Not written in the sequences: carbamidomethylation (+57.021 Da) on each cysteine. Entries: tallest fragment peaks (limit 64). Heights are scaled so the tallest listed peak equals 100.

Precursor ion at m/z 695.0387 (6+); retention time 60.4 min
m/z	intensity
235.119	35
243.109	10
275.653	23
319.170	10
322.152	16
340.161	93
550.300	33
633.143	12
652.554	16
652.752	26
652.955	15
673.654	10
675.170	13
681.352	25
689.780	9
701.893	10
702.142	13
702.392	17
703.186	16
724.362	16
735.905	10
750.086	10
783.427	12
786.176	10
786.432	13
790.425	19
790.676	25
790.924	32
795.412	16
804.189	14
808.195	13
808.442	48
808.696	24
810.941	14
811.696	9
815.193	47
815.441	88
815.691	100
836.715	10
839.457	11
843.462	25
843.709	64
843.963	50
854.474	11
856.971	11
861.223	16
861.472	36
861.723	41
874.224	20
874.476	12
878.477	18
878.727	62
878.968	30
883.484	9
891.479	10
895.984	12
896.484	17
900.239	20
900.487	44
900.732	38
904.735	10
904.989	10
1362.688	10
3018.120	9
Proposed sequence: DSSHRLKSHVVDKRPRRSLDSPRLDGYVLASSPIPHS
Posterior probability: 0.60
Neutral mass: 4164.189 Da
Matched peaks: 243.109 y2 | 275.653 y5++ | 319.170 y6++ | 322.152 y3-H2O | 340.161 y3 | 550.300 y5 | 681.352 b12++ | 724.362 y7 | 795.412 y8 | 808.442 y22+++

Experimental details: The digestion used Asp-N. How were the spectra acquired? On Orbitrap Exploris 480, using HCD.